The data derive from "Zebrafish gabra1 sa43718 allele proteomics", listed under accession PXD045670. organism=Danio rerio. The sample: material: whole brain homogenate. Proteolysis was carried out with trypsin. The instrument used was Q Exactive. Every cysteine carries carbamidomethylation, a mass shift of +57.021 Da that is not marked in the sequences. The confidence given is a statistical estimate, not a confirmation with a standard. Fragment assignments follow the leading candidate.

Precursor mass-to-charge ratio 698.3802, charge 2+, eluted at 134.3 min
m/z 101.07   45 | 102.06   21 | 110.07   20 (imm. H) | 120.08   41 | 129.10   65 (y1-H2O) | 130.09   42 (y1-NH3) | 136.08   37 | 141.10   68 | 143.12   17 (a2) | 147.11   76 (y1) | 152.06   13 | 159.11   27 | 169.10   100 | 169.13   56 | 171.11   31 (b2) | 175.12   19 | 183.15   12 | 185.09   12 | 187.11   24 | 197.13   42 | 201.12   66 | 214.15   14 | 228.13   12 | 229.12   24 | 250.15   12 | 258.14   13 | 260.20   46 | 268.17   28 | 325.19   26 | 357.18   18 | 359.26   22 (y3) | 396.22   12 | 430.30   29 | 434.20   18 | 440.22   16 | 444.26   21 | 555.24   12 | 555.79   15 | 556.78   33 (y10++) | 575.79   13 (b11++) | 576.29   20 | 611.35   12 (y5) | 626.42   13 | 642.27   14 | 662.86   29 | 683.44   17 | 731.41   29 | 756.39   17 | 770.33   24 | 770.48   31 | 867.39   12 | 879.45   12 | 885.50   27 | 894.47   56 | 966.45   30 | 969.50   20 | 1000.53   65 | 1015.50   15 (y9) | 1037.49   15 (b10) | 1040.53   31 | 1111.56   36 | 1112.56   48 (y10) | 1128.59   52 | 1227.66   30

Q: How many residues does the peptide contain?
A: Number of residues: 13.

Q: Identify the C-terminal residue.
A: Residue: lysine (K).

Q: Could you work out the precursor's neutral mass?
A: (m/z − 1.00728) × 2 = 1394.746 Da.

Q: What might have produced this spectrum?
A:
1) GLLPSTTDHDLVK: 99%

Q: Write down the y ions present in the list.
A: y1, y3, y5, y9 and y10.

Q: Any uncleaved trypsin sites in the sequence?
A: Count: 0.

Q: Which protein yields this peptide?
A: RNA-binding motif, single-stranded-interacting protein 1 isoform X1 (rbms1b, A0AC58GIB5), residues 84 to 96.